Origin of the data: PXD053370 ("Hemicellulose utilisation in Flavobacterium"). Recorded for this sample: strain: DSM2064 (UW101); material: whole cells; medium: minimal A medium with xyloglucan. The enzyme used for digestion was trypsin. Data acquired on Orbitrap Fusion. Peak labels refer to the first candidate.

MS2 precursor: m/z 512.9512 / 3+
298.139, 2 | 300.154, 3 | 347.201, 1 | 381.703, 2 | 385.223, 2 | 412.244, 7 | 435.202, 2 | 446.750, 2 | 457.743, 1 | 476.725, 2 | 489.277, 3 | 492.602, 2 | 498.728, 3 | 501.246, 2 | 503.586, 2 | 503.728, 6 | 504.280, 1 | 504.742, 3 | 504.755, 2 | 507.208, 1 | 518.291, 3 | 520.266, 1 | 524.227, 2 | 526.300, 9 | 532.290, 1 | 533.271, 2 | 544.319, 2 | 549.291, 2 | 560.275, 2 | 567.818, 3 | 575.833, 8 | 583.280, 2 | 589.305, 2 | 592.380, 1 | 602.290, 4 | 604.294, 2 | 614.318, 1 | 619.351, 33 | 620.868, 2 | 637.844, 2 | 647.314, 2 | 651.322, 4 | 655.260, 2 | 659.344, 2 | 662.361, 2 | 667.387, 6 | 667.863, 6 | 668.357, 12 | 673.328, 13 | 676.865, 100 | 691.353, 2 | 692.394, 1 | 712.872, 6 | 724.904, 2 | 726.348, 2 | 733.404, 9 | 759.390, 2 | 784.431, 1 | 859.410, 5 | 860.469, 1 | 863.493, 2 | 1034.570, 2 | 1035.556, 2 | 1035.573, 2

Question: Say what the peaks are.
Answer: {"300.15": "b3", "412.24": "y6++", "526.30": "y8++", "560.28": "b10-NH3++", "575.83": "y9++", "619.35": "y10++", "667.39": "y5", "667.86": "y11-H2O++", "668.36": "y11-NH3++", "676.87": "y11++", "724.90": "y12-NH3++", "733.40": "y12++", "1034.57": "y8-NH3", "1035.57": "y8-NH3 M+1"}

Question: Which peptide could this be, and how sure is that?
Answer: AIDSVIDRHEILR (confident, 99%)

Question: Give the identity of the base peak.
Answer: The m/z 676.865 peak is y11++, meaning the last 11 residues (DSVIDRHEILR), charge 2+.

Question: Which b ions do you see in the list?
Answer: b3.

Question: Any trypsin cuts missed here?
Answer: Total missed: 1 (after R8).